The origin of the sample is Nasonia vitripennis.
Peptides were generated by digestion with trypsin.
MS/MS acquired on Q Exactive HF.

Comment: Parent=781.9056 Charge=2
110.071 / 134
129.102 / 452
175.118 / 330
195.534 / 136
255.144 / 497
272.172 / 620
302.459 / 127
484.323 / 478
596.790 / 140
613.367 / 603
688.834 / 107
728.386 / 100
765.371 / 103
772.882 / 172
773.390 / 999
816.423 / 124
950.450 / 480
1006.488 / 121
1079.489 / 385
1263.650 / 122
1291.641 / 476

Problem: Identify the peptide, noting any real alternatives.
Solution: LGHNEQRDELVPR (0.99)

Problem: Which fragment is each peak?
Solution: 110.071 (immonium H) | 175.118 (y1) | 255.144 (y2-NH3) | 272.172 (y2) | 484.323 (y4) | 596.790 (b10 2+) | 613.367 (y5) | 728.386 (y6) | 773.390 (p-NH3 2+) | 950.450 (b8) | 1079.489 (b9) | 1263.650 (a11) | 1291.641 (b11)

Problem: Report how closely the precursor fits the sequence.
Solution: Theoretical m/z = 781.9053, thus error = +0.3 ppm.

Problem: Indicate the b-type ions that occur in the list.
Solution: b8, b9, b10 and b11.

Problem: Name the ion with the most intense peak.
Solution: That's p-NH3 2+ at m/z 773.390, in other words the whole peptide after loss of ammonia.

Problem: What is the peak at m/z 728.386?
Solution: The peak at m/z 728.386 is y6: the last 6 residues (DELVPR), charge 1+.